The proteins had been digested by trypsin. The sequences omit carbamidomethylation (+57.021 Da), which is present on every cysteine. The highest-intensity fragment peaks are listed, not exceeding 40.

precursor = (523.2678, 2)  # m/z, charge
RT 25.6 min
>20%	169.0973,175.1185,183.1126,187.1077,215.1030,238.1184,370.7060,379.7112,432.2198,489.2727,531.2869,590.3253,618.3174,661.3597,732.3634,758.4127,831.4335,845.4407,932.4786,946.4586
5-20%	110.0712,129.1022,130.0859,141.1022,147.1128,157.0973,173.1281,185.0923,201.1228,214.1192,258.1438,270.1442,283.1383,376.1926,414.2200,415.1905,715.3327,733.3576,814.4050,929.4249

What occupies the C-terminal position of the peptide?
Arginine, R.

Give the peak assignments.
175.1185: y1; 187.1077: a2; 214.1192: int VN; 215.1030: b2; 415.1905: y3-NH3; 432.2198: y3; 531.2869: y4; 618.3174: y5; 715.3327: y6-NH3; 732.3634: y6; 814.4050: y7-NH3; 831.4335: y7; 929.4249: y8-NH3; 946.4586: y8

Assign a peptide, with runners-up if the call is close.
- VDVNSVQER (confidence 0.99)
Probably mixed in: LSSPATLNSR, 2+, precursor 523.28. Ions: 201.1228: b2; 376.1926: y3; 590.3253: y5; 661.3597: y6; 758.4127: y7; 932.4786: y9